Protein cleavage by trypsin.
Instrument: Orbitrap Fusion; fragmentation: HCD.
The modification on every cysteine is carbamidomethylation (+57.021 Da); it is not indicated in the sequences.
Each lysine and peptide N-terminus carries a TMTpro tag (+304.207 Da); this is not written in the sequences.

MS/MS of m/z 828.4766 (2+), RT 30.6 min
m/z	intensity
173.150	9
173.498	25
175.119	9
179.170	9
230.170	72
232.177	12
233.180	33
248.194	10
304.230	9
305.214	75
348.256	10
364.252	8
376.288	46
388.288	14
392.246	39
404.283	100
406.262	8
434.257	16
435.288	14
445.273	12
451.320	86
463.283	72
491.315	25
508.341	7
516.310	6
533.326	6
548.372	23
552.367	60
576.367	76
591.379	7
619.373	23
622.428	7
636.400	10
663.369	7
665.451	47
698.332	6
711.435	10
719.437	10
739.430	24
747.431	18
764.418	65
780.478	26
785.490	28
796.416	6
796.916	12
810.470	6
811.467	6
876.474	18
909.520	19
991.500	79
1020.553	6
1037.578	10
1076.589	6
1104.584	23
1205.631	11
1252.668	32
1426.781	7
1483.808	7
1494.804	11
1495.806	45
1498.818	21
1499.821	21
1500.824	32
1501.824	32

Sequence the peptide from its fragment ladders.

The precursor's neutral mass is 1654.939 Da, given m/z 828.4766 and charge 2+.

Reading from the C-terminal end, the y series starts at water plus a proton (19.018):
y1 451.320: +432.302 = K(+304.21)
y2 552.367: +101.047 = T
y3 665.451: +113.084 = L/I
y4 780.478: +115.027 = D
y5 909.520: +129.042 = E
y6 1037.578: +128.058 = Q
y8 1252.668: +215.090 = perhaps N + T, or Q + S (order unknown)
Intact peptide (MH+) less the final y ion: 403.28 = V with the terminal +304.21

In the b series, reading runs from the N-terminus and begins at a proton (1.007):
b1 404.283: +403.276 = V with the terminal +304.21
b2 491.315: +87.032 = S
b3 619.373: +128.058 = Q
b4 747.431: +128.058 = Q
b5 876.474: +129.043 = E
b6 991.500: +115.026 = D
b7 1104.584: +113.084 = L/I
b8 1205.631: +101.047 = T
Gap from the last b ion to MH+ - H2O: 432.30 = K(+304.21)

The assignment is VSQQEDITK, and calculation gives its mass as 1654.939 Da. The steps do not tell L from I, so the letters chosen there are not shown by the ladders.

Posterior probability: 0.99
Matched peaks: 305.21 = intact tag, 376.29 = a1+, 404.28 = b1+, 451.32 = y1+, 491.32 = b2+, 552.37 = y2+, 591.38 = a3+, 619.37 = b3+, 665.45 = y3+, 719.44 = a4+, 747.43 = b4+, 780.48 = y4+, 876.47 = b5+, 909.52 = y5+, 991.50 = b6+, 1020.55 = y6-NH3+, 1037.58 = y6+, 1076.59 = a7+, 1104.58 = b7+, 1205.63 = b8+, 1252.67 = y8+